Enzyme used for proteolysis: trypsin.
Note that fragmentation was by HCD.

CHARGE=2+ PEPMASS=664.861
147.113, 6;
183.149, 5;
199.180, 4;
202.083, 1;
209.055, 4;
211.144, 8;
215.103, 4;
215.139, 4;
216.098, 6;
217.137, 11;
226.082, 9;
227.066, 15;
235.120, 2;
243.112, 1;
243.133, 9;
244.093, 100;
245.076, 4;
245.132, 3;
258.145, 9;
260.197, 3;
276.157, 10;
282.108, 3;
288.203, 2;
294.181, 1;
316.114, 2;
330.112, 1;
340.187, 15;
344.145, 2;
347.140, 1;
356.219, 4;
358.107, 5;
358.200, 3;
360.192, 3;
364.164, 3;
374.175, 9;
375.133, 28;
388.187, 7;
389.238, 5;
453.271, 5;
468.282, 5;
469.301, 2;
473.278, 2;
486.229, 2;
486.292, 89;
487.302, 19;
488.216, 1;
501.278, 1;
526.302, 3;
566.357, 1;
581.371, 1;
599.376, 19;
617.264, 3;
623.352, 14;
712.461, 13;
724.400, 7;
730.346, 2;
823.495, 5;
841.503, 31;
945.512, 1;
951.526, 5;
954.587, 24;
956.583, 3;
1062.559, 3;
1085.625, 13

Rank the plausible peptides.
DQMIEILPLEK
Match probability: 0.99
Close rivals: none in contention

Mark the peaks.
{"147.113": "y1", "276.157": "y2", "389.238": "y3", "486.292": "y4", "599.376": "y5", "712.461": "y6", "841.503": "y7", "954.587": "y8", "1085.625": "y9", "244.093": "b2", "375.133": "b3", "488.216": "b4", "617.264": "b5", "730.346": "b6", "258.145": "y2-H2O", "468.282": "y4-H2O", "581.371": "y5-H2O", "823.495": "y7-H2O", "226.082": "b2-H2O", "227.066": "b2-NH3", "358.107": "b3-NH3", "216.098": "a2", "347.140": "a3", "183.149": "LP-CO internal", "211.144": "LP internal", "215.139": "IE-CO internal", "217.137": "MI-CO internal", "243.133": "IE internal", "245.132": "MI internal", "340.187": "PLE internal", "356.219": "IEI internal", "374.175": "MIE internal", "453.271": "EILP internal", "469.301": "IEIL internal"}

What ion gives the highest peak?
Ion: b2. m/z: 244.093. Corresponds to the first 2 residues (DQ), charge 1+.